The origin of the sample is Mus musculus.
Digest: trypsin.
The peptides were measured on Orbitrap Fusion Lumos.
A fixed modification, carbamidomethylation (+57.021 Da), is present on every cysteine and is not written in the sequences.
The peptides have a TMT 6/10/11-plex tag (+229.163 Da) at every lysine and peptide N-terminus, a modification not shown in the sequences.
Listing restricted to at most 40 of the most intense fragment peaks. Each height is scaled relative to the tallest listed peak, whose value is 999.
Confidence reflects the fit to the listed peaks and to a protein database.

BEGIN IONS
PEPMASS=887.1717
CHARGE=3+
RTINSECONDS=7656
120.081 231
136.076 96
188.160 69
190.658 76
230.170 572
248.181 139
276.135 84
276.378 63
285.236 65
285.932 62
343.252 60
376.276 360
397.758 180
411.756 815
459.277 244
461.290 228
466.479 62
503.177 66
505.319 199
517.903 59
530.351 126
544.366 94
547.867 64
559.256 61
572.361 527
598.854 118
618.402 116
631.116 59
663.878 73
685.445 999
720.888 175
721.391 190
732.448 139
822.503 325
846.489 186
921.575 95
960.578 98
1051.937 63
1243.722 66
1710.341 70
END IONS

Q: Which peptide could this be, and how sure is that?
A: {"TQLLHVFQEDFILNNLEK": "99%"}

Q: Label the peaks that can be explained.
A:
  120.081 Imm-F
  230.170 cleaved tag
  276.135 FQ internal
  376.276 y1
  411.756 b5(2+)
  459.277 b2
  461.290 b6(2+)
  505.319 y2
  544.366 a3
  572.361 b3
  598.854 b8(2+)
  618.402 y3
  685.445 b4
  720.888 b10(2+)
  721.391 b10(2+) 13C
  732.448 y4
  822.503 b5
  846.489 y5
  921.575 b6